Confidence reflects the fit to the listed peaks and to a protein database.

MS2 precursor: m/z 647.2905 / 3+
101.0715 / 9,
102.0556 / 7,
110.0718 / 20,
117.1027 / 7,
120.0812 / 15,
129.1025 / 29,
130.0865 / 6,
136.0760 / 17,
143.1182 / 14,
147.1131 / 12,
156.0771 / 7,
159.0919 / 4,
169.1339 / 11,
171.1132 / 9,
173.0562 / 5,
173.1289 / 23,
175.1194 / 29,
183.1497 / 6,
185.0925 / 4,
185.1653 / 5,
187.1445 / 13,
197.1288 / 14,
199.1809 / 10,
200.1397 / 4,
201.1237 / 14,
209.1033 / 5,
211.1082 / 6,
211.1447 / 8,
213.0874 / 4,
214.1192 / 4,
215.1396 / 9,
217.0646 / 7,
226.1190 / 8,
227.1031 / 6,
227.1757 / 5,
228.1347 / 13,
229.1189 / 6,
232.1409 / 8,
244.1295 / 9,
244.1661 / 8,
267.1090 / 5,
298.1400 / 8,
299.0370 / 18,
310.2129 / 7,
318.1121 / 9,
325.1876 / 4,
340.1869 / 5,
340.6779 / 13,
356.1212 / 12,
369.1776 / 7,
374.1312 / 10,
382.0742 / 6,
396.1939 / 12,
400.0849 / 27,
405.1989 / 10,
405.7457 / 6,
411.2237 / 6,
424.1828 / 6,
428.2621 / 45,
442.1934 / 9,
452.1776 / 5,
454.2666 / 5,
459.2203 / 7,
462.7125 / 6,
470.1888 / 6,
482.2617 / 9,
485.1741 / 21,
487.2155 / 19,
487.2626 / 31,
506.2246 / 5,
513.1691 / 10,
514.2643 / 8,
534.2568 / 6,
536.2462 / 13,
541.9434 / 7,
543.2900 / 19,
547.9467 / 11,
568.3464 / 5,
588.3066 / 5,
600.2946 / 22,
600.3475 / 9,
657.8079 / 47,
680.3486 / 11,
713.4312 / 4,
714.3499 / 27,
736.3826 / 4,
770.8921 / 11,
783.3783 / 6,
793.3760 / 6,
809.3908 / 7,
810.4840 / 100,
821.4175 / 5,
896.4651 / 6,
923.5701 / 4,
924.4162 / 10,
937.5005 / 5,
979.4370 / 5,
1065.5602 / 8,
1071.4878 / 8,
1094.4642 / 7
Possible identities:
#1 M[+15.9949]C[+47.9847]TLIDKFDEHDGPVR	0.90
PTMs: oxidation on M1 and trioxidation on C2
Formula: C80H126N22O30S2
Monoisotopic mass: 1938.8452 Da
Explained intensity: 40%
Cleavages seen: 12 of 15
From protein: Coatomer subunit alpha (Copa, Q8CIE6)
Residues: 40-55
Order not shown by the fragments: M1-C2, G13-V15
Explained peaks:
175.1194: y1
428.2621: y4
543.2900: y5
680.3486: y6
340.6779: y6(2+)
809.3908: y7
405.1989: y7(2+)
924.4162: y8
462.7125: y8(2+)
1071.4878: y9
536.2462: y9(2+)
600.2946: y10(2+)
657.8079: y11(2+)
714.3499: y12(2+)
770.8921: y13(2+)
514.2643: y13(3+)
821.4175: y14(2+)
547.9467: y14(3+)
299.0370: b2
400.0849: b3
513.1691: b4
396.1939: y7-18(2+)
382.0742: b3-18
485.1741: a4
369.1776: internal DGPV
506.2246: internal DKFD
102.0556: E immonium
110.0718: H immonium
120.0812: F immonium

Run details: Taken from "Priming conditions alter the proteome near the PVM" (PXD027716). Sample organism: Mus musculus. Sample details: strain: T. gondii ME49 expressing GFP and luciferase; material: bone marrow-derived dendritic cells; treatment: Toxoplasma gondii infection; time: 2 h post-infection. The digestion used trypsin. Mass spectrometer: Q Exactive HF. Fragmentation method: HCD.